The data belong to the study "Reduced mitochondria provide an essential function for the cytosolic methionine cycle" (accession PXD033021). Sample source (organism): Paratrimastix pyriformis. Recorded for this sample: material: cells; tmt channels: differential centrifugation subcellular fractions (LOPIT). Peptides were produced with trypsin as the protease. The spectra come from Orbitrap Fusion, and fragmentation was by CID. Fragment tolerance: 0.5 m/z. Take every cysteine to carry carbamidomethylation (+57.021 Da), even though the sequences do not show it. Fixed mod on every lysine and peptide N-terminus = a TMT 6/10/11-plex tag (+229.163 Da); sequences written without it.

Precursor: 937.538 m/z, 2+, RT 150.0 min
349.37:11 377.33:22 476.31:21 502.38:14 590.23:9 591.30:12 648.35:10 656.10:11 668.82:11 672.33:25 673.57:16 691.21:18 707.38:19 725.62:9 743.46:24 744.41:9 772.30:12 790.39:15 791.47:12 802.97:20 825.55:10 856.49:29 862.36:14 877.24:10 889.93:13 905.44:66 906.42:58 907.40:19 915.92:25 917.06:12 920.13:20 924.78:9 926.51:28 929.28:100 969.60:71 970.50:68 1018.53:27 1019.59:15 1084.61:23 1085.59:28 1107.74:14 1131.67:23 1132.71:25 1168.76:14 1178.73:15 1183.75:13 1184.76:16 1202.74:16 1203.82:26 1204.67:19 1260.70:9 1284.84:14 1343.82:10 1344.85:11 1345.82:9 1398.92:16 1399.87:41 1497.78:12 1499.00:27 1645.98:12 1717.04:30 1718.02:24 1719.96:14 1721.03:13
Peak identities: a1 (349.37) | b1 (377.33) | b2 (476.31) | y5 (502.38) | b3 (590.23) | y7 (672.33) | y8 (743.46) | y8 M+1 (744.41) | b5 (790.39) | y9 (856.49) | b6 (905.44) | y10 (969.60) | b7 (1018.53) | b7 M+1 (1019.59) | y11 (1084.61) | b8 (1131.67) | y12 (1183.75) | b9-H2O (1184.76) | b9 (1202.74) | y13 (1284.84) | a11 (1344.85) | y14 (1398.92) | y15 (1497.78)
Candidates, best first:
1. FVNTVDLLAGLGAQAR, probability 0.99
Modified residues: only the fixed ones | Chemical formula: C81[13C]4H141N22[15N]O24 | Monoisotopic mass: 1873.0624 Da | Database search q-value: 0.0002 | Protein match: Aladin (PAPYR_3242, A0ABQ8UN41) | Residues: 682-697 | Residues the ladder does not order: G10-L11, G12-R16